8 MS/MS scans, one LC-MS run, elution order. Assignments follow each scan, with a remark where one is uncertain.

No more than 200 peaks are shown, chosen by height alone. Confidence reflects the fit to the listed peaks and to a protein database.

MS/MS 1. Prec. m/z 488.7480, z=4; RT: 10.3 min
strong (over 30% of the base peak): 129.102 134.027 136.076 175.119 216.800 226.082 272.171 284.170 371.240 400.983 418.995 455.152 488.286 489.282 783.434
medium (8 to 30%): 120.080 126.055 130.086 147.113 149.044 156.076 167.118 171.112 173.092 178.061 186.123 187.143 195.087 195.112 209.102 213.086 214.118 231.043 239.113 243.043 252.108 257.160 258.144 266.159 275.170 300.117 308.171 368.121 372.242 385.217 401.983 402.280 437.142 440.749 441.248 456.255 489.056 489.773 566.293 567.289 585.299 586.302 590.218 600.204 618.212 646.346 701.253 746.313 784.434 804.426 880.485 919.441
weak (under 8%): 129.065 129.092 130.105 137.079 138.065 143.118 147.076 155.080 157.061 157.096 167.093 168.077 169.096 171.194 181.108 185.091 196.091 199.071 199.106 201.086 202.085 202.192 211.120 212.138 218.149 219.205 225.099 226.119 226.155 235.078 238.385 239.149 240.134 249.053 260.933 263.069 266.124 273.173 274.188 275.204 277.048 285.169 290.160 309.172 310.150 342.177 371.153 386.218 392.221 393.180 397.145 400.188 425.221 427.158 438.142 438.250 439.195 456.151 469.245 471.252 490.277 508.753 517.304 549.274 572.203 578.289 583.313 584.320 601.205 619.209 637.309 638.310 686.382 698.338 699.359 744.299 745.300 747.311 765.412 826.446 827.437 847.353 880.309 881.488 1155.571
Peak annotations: nothing assigned
Rank 1: no confident match

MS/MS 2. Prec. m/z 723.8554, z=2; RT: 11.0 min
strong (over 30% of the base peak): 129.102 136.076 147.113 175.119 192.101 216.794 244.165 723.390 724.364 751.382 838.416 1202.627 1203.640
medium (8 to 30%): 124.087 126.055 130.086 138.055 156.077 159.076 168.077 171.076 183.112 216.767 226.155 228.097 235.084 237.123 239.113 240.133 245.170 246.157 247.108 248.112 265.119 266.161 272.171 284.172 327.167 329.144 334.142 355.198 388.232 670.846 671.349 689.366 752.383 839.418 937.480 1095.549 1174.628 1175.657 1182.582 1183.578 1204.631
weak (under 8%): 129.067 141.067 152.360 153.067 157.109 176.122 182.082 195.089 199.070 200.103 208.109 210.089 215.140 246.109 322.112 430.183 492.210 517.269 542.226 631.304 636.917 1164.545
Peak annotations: 175.119 = y1 +R; 246.157 = y2 +A; 388.232 = y4 +AA; 517.269 = y5 +E; 751.382 = y7 +PH; 838.416 = y8 +S; 937.480 = y9 +V; 1095.549 = y11 +GT; 1182.582 = y12 +S; 265.119 = b2 +YT; 157.109 = y1-H2O; 247.108 = b2-H2O; 334.142 = b3-H2O; 492.210 = b5-H2O; 237.123 = a2; 228.097 = int TSG-H2O; 246.109 = int TSG; 136.076 = immonium Y; 176.122 = y1 isotope; 752.383 = y7 isotope; 839.418 = y8 isotope; 1183.578 = y12 isotope
Rank 1: YTSGTVSPHEAAAR 99%

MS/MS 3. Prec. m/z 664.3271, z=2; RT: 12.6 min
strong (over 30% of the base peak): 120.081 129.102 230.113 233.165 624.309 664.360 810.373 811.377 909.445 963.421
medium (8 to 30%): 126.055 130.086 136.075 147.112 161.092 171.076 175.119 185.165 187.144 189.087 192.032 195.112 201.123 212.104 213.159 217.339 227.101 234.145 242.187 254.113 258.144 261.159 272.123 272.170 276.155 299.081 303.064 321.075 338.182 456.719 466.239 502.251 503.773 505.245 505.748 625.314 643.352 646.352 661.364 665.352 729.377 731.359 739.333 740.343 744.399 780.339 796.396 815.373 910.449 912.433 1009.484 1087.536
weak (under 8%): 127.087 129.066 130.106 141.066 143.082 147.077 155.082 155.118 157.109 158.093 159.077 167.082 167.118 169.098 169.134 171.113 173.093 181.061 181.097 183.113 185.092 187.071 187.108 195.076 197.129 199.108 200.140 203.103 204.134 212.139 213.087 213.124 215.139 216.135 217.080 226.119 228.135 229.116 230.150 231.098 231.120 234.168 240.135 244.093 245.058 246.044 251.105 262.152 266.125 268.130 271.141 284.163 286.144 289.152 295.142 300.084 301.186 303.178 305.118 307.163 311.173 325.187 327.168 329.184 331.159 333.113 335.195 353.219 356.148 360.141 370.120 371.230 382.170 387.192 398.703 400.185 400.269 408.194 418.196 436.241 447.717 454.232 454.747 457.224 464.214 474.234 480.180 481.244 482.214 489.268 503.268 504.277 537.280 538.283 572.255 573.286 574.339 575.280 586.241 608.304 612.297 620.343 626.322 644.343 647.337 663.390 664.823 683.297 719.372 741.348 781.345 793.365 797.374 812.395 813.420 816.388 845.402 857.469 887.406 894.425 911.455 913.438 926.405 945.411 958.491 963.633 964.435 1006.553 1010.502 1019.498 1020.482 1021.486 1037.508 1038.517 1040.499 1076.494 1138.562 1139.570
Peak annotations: nothing assigned
Rank 1: not identified

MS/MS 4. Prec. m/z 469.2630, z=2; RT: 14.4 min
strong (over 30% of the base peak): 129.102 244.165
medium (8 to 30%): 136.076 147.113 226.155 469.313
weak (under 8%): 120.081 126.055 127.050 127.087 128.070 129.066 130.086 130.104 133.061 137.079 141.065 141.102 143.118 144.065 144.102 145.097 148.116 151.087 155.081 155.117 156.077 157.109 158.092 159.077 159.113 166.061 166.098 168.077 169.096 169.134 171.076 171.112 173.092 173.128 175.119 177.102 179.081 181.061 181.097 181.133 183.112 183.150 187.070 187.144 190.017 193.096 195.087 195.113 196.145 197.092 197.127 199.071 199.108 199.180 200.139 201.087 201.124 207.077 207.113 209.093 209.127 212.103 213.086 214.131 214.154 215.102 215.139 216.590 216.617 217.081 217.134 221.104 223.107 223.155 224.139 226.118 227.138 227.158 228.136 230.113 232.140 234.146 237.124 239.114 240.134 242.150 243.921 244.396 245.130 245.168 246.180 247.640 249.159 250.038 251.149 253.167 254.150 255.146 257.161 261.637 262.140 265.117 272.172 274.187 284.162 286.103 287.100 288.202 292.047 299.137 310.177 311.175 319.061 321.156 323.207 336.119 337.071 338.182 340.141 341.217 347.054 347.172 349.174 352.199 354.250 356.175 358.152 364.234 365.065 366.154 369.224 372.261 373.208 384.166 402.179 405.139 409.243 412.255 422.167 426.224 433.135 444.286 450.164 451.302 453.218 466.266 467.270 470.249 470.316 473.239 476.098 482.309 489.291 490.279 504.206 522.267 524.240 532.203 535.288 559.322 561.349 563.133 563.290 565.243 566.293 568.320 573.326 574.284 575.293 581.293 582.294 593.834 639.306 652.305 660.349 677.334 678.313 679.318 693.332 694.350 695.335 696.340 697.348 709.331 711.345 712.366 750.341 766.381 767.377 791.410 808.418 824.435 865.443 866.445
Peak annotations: 147.113 = y1 +K; 310.177 = y2 +Y; 473.239 = y3 +Y; 574.284 = y4 +T; 711.345 = y5 +H; 356.175 = y5^2; 824.435 = y6 +L; 364.234 = b3 +ILH; 791.410 = b6 +TYY; 129.102 = y1-H2O; 130.086 = y1-NH3; 693.332 = y5-H2O; 347.172 = y5-H2O^2; 224.139 = b4-H2O^2; 199.180 = a2; 136.076 = immonium Y; 130.104 = y1-H2O isotope; 137.079 = immonium Y isotope; 148.116 = y1 isotope; 575.293 = y4 isotope
Rank 1: ILHTYYK 90%

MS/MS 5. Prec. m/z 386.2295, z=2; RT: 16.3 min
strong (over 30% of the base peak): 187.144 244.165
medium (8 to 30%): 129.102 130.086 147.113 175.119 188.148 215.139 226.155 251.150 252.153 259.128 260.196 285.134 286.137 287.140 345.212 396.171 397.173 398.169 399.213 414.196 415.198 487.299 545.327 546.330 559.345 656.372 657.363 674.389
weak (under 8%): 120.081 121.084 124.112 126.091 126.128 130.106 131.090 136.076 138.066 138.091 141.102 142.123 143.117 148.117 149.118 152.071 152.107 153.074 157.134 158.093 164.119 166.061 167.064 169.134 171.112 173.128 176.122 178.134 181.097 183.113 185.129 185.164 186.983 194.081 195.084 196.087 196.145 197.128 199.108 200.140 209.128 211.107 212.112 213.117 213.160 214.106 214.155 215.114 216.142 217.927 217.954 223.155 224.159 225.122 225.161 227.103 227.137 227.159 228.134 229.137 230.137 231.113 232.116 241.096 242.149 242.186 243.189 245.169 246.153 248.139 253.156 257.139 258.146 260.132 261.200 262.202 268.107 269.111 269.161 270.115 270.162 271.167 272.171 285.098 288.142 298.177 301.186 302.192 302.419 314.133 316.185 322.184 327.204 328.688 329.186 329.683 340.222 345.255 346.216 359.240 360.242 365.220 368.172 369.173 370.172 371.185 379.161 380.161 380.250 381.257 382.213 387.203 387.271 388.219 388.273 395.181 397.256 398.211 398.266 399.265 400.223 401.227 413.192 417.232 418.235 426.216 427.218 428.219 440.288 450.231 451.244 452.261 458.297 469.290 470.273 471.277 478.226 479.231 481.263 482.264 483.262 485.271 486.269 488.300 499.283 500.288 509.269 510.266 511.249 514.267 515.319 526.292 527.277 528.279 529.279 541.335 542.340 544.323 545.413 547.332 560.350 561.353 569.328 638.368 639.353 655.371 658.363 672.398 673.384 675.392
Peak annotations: nothing assigned
Rank 1: no confident match

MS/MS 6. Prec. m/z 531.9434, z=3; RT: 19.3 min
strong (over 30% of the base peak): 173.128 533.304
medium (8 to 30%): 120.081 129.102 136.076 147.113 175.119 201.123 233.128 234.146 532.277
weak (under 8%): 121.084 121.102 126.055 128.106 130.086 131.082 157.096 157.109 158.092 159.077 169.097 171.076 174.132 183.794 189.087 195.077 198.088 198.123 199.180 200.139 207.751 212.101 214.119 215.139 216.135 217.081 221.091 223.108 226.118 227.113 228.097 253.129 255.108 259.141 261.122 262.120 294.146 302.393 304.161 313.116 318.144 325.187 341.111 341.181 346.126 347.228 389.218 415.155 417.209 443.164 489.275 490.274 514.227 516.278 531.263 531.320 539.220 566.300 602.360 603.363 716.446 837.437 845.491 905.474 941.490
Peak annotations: nothing assigned
Rank 1: not identified

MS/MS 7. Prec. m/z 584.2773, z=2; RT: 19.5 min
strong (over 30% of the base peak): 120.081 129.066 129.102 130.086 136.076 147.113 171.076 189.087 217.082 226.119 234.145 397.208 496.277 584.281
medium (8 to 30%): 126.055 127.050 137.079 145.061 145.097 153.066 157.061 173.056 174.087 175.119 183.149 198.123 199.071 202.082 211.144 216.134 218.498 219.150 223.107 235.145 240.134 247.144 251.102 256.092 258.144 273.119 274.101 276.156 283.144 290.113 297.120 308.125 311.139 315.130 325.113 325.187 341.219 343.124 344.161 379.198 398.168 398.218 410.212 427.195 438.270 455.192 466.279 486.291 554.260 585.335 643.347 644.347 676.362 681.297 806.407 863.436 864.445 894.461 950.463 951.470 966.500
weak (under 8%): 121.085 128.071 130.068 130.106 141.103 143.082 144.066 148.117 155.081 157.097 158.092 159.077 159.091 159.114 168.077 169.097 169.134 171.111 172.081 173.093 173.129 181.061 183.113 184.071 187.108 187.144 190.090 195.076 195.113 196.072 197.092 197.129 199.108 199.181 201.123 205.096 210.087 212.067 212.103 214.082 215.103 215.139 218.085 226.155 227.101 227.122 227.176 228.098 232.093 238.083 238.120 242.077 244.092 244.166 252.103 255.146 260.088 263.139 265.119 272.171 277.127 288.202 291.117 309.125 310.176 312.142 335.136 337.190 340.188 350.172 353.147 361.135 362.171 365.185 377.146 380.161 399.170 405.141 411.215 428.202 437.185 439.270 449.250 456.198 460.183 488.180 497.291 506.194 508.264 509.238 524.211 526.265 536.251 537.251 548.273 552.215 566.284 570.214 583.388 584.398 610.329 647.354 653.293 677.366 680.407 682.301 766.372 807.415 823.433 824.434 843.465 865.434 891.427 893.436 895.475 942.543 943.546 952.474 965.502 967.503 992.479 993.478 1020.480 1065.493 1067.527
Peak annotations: nothing assigned
Rank 1: unassigned

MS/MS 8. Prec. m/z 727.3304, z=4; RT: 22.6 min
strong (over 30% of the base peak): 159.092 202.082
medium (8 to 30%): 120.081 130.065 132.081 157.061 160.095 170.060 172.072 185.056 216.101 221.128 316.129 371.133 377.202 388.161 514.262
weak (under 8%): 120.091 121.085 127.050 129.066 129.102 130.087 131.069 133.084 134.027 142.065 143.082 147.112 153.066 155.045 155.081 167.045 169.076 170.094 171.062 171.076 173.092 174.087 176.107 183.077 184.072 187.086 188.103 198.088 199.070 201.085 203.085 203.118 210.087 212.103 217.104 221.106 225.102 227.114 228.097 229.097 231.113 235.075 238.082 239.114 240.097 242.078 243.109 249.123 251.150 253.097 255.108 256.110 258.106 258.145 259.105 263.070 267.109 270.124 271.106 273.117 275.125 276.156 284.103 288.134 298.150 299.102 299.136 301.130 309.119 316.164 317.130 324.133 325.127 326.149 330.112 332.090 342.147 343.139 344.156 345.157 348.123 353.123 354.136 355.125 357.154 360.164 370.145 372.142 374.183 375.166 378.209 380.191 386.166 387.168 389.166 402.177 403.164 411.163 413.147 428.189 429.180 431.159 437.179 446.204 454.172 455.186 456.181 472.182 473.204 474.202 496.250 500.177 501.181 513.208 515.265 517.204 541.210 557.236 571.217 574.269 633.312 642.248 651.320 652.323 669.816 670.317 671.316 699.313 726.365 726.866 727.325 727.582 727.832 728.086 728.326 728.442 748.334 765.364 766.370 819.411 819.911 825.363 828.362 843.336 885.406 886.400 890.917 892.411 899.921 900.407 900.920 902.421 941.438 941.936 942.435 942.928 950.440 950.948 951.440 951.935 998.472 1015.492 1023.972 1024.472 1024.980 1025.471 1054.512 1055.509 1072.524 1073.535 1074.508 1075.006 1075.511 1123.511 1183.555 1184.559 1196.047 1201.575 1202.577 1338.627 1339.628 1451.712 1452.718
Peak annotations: 147.112 = y1 +K; 276.156 = y2 +E; 377.202 = y3 +T; 514.262 = y4 +H; 651.320 = y5 +H; 765.364 = y6 +N; 902.421 = y7 +H; 1072.524 = y9 +GL; 1201.575 = y10 +E; 1338.627 = y11 +H; 669.816 = y11^2; 1451.712 = y12 +L; 819.411 = y14^2 +SV; 899.921 = y15^2 +C[+58.0055]; 950.440 = y16^2 +T; 1023.972 = y17^2 +F; 1074.508 = y18^2 +T; 202.082 = b2 +SN; 388.161 = b3 +W; 517.204 = b4 +E; 129.102 = y1-H2O; 130.087 = y1-NH3; 258.145 = y2-H2O; 496.250 = y4-H2O; 249.123 = y4-NH3^2; 633.312 = y5-H2O; 748.334 = y6-NH3; 374.183 = y6-H2O^2; 998.472 = y8-NH3; 1054.512 = y9-H2O; 1055.509 = y9-NH3; 1183.555 = y10-H2O; 890.917 = y15-H2O^2; 941.438 = y16-H2O^2; 184.072 = b2-H2O; 185.056 = b2-NH3; 371.133 = b3-NH3; 500.177 = b4-NH3; 571.217 = b5-NH3; 174.087 = a2; 360.164 = a3; 727.325 = parent^4; 129.066 = int AG; 172.072 = int GN; 173.092 = int EA-CO; 183.077 = int EA-H2O; 201.085 = int EA; 235.075 = int TC[+58.0055]-CO; 239.114 = int HT; 240.097 = int EAG-H2O; 243.109 = int AGN; 251.150 = int LH; 255.108 = int GNT-H2O; 258.106 = int EAG; 263.070 = int TC[+58.0055]; 267.109 = int HE; 273.117 = int GNT; 275.125 = int HH; 288.134 = int WE-CO; 301.130 = int NW; 316.129 = int WE; 324.133 = int HEG; 330.112 = int C[+58.0055]SV-H2O; 344.156 = int AGNT; 348.123 = int C[+58.0055]SV; 380.191 = int LHE; 387.168 = int WEA; 389.166 = int HNH; 120.081 = immonium F; 159.092 = immonium W; 121.085 = immonium F isotope; 160.095 = immonium W isotope; 203.085 = b2 isotope; 317.130 = int WE isotope; 345.157 = int AGNT isotope; 378.209 = y3 isotope; 501.181 = b4-NH3 isotope; 515.265 = y4 isotope; 652.323 = y5 isotope; 670.317 = y11^2 isotope; 727.582 = parent^4 isotope; 727.832 = parent^4 2nd isotope; 728.086 = parent^4 3rd isotope; 766.370 = y6 isotope; 819.911 = y14^2 isotope; 941.936 = y16-H2O^2 isotope; 942.435 = y16-H2O^2 2nd isotope; 950.948 = y16^2 isotope; 1024.472 = y17^2 isotope; 1024.980 = y17^2 2nd isotope; 1073.535 = y9 isotope; 1075.006 = y18^2 isotope; 1075.511 = y18^2 2nd isotope; 1184.559 = y10-H2O isotope; 1202.577 = y10 isotope; 1339.628 = y11 isotope; 1452.718 = y12 isotope
Rank 1: SNWEAGNTFTC[+58.0055]SVLHEGLHNHHTEK 90%

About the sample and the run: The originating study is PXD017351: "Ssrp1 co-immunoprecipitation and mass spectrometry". The origin of the sample is Mus musculus. Anti-HA magnetic bead immunoprecipitation from cell lysates, SDS elution, SDS-PAGE, digestion and labelling; EASY-nLC 1200 coupled to Q Exactive HF-X; searched with Proteome Discoverer 2.2. Experimental condition: strain: E14 embryonic stem cells; material: cells; treatment: bait: 3HA-Ssrp1; extract: anti-HA immunoprecipitation. Digest: trypsin. Note that fragmentation was by HCD.